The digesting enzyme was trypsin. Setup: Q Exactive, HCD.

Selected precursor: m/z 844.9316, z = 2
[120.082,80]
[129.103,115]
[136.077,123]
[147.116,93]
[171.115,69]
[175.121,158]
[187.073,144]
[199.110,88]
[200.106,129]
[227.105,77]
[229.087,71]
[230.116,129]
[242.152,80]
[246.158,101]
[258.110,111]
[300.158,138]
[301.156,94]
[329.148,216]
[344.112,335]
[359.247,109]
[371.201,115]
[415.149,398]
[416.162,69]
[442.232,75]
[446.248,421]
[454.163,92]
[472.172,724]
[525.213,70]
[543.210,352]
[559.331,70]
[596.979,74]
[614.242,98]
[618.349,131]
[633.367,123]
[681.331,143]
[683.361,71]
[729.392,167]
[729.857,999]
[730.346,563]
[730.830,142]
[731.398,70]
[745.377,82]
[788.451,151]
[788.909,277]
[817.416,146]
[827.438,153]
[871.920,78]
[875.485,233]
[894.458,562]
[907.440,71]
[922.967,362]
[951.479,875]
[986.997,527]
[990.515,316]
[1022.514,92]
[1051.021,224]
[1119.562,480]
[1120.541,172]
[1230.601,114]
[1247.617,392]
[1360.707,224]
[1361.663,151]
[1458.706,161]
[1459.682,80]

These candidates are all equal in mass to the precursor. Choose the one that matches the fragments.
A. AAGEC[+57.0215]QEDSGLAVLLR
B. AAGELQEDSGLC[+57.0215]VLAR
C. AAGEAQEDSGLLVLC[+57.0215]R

It is B, AAGELQEDSGLC[+57.0215]VLAR.

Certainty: very strong, 99%
Peak annotations:
y1 175.121
y2 246.158
y3 359.247
y5 618.349
y7 788.451
y8 875.485
y9 990.515
y10 1119.562
y11 1247.617
y12 1360.707
y13++ 745.377
b3 200.106
b4 329.148
b5 442.232
y11-NH3 1230.601
b7-H2O 681.331
a4 301.156
int. AGE 258.110
int. GEL 300.158